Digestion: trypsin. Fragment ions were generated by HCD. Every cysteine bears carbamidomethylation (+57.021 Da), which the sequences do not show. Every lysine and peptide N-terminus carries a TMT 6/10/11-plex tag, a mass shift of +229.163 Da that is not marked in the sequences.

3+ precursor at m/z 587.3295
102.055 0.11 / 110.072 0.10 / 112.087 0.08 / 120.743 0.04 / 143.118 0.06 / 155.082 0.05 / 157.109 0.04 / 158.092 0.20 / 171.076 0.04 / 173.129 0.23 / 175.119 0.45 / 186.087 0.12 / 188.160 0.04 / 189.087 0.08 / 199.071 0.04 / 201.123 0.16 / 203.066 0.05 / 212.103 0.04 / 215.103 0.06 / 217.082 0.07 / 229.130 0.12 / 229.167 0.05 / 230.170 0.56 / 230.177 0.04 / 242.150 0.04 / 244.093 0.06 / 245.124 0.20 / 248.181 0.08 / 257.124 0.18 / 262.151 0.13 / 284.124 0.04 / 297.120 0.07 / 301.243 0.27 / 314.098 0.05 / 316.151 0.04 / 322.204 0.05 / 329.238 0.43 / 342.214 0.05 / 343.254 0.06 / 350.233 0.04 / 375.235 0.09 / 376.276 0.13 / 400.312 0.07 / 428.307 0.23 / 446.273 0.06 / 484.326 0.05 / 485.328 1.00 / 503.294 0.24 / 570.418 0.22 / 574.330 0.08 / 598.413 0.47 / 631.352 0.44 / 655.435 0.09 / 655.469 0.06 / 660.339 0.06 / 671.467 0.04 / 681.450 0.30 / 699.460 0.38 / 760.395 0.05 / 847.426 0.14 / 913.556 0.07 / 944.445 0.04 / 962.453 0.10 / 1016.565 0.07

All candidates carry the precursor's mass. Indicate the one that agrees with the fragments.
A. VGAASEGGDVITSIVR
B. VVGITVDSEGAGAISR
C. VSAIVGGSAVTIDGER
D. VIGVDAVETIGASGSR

Chosen: B (VVGITVDSEGAGAISR). Matched fragment ions of the b and y series: 3 for A, 16 for B, 3 for C and 4 for D.

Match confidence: 0.99
Peak assignments: 175.119 y1; 262.151 y2; 375.235 y3; 446.273 y4; 503.294 y5; 574.330 y6; 631.352 y7; 760.395 y8; 847.426 y9; 962.453 y10; 329.238 b1; 428.307 b2; 485.328 b3; 598.413 b4; 699.460 b5; 913.556 b7; 157.109 y1-H2O; 158.092 y1-NH3; 245.124 y2-NH3; 944.445 y10-H2O; 681.450 b5-H2O; 301.243 a1; 400.312 a2; 570.418 a4; 671.467 a5; 173.129 internal TV-CO; 186.087 internal GAG; 189.087 internal SE-CO; 199.071 internal SE-H2O; 201.123 internal TV; 203.066 internal DS; 215.103 internal VD; 217.082 internal SE; 242.150 internal GAI; 257.124 internal GAGA; 316.151 internal TVD; 102.055 immonium E; 112.087 immonium R-NH3; 230.170 intact tag